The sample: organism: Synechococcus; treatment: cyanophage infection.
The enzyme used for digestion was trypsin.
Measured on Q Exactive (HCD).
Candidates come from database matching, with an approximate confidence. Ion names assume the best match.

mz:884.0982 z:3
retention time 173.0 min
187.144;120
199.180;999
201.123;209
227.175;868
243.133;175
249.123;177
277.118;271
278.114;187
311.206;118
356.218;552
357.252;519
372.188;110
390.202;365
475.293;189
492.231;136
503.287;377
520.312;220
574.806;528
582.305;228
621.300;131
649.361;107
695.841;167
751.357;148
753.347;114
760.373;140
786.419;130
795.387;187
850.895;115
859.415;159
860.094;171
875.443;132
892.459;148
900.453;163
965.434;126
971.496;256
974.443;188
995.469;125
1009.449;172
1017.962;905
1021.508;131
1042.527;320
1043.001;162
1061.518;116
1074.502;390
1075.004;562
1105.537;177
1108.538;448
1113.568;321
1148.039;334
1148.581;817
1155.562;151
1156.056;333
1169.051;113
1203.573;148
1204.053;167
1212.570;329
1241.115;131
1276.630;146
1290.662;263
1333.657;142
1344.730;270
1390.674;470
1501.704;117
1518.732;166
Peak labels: 357.252 (y3+ +PLK); 520.312 (y4+ +Y); 649.361 (y5+ +E); 786.419 (y6+ +H); 900.453 (y7+ +N); 971.496 (y8+ +A); 1042.527 (y9+ +A); 1113.568 (y10+ +A); 1276.630 (y11+ +Y); 1333.657 (y12+ +G); 1390.674 (y13+ +G); 695.841 (y13++); 1518.732 (y14+ +Q); 795.387 (y15++ +A); 859.415 (y16++ +Q); 974.443 (y18++ +S[Formyl]D); 1017.962 (y19++ +S); 1074.502 (y20++ +L); 1148.039 (y21++ +F); 1212.570 (y22++ +E); 227.175 (b2+ +LL); 356.218 (b3+ +E); 503.287 (b4+ +F); 1061.518 (b9+); 1501.704 (y14-NH3+); 751.357 (y14-NH3++); 850.895 (y16-NH3++); 965.434 (y18-H2O++); 1009.449 (y19-NH3++); 1204.053 (y22-NH3++); 199.180 (a2+); 475.293 (a4+); 201.123 (int LS); 243.133 (int LE); 249.123 (int EF-CO); 277.118 (int EF); 278.114 (int GGY); 372.188 (int LEF-H2O); 390.202 (int LEF); 1075.004 (y20++ iso1)
Proposed peptides:
#1 LLEFLSS[Formyl]DQAQGGYAAANHEYPLK: 0.85
Modified residues: formylation on S7
Elemental formula: C119H176N30O39
Precursor mass error: +0.6 ppm
Backbone bonds with an ion: 19 of 23
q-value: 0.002